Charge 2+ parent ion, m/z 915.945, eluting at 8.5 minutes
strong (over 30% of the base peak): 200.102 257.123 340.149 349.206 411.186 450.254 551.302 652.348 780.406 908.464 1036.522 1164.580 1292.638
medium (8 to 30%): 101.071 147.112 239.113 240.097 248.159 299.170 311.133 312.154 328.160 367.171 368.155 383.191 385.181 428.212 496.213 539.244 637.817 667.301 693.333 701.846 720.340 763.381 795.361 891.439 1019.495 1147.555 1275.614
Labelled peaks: 147.112 -> y1 +K; 248.159 -> y2 +T; 349.206 -> y3 +T; 450.254 -> y4 +T; 551.302 -> y5 +T; 652.348 -> y6 +T; 780.406 -> y7 +Q; 908.464 -> y8 +Q; 1036.522 -> y9 +Q; 1164.580 -> y10 +Q; 1292.638 -> y11 +Q; 340.149 -> b3 +(-17.03)-QEV; 411.186 -> b4 +A; 539.244 -> b5 +Q; 667.301 -> b6 +Q; 795.361 -> b7 +Q; 763.381 -> y7-NH3; 891.439 -> y8-NH3; 1019.495 -> y9-NH3; 1147.555 -> y10-NH3; 1275.614 -> y11-NH3; 637.817 -> y11-H2O 2+; 701.846 -> y12-H2O 2+; 312.154 -> a3; 383.191 -> a4; 200.102 -> internal AQ; 257.123 -> internal QQ; 299.170 -> internal VAQ; 328.160 -> internal AQQ; 385.181 -> internal QQQ; 428.212 -> internal EVAQ; 101.071 -> imm. Q
ID: (-17.03)-QEVAQQQQQQTTTTTK (high, 99%)
Monoisotopic mass: 1829.8755 Da | Matched intensity: 89% | Bonds covered: 13 of 15 | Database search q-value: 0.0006 | Protein match: Dihydrolipoyllysine-residue acetyltransferase component of pyruvate dehydrogenase complex, mitochondrial (pdhC, P36413) | Location: 383-398 | Organism: Dictyostelium discoideum | Observed mass: 1829.875 Da | Order not fixed by the main ion series: Q1-V3

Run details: The study covers Dictyostelium discoideum and Salmonella enterica subsp. enterica serovar Typhimurium str. 14028S. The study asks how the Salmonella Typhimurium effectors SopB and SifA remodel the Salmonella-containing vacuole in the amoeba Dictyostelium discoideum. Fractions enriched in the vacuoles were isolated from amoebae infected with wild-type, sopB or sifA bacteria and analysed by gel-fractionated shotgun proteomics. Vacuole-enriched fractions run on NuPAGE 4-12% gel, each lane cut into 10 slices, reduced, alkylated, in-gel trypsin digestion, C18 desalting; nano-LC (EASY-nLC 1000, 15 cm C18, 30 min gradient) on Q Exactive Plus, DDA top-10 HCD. Conditions of this sample: fraction: gel slice 4. Proteolytic enzyme: trypsin. Peptides were fragmented with HCD.